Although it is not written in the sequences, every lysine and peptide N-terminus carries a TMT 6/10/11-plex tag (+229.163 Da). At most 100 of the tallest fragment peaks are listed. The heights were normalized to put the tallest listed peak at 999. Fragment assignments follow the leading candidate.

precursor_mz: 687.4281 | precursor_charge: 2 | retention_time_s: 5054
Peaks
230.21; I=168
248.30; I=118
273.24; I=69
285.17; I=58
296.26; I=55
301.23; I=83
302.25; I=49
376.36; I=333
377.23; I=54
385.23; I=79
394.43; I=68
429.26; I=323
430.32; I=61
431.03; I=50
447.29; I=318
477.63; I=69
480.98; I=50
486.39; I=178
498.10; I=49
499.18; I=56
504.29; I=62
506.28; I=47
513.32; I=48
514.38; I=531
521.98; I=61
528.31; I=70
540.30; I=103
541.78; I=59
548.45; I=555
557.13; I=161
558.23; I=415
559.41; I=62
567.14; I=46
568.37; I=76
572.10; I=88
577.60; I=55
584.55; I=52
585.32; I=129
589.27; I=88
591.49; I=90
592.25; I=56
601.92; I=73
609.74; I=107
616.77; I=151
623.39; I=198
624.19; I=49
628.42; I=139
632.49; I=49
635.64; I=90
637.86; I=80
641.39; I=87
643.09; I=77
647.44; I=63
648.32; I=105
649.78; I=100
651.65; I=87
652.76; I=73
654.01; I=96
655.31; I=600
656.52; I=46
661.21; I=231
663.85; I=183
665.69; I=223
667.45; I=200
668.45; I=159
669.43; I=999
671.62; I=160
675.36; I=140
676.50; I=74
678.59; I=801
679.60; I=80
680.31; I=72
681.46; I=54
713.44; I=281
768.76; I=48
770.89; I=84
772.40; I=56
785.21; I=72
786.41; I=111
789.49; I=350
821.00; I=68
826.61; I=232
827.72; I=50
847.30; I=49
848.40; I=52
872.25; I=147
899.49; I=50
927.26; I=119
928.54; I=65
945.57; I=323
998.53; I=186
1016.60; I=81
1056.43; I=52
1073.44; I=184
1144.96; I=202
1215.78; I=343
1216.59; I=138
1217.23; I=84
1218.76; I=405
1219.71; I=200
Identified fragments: y1 = 376.36; y2 = 447.29; y3 = 548.45; y4 = 661.21; y5 = 789.49; y7 = 945.57; y8 = 1073.44; b1 = 301.23; b2 = 429.26; b3 = 486.39; b4 = 585.32; b5 = 713.44; b6 = 826.61; b8 = 998.53; y5-NH3 = 772.40; y7-NH3 = 928.54; b4-NH3 = 568.37; a1 = 273.24; prec-H2O^2 = 678.59; y1 M+1 = 377.23; b6 M+1 = 827.72
Rank 1: AQGVQLTAK
Est. probability: 0.99
Close rivals: nothing close
Modified residues: only the fixed ones; Elemental formula: C55[13C]8H110N14[15N]2O17; Theoretical neutral mass: 1372.8444 Da; Intensity explained: 33%; Backbone bonds with an ion: 8 of 8; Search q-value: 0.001; Measured neutral mass: 1372.842 Da; Order not fixed by the main ion series: none

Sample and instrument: Proteins were cut into peptides with trypsin. Spectra from Orbitrap Fusion Lumos, fragmentation method CID. Fragment tolerance: 0.5 m/z.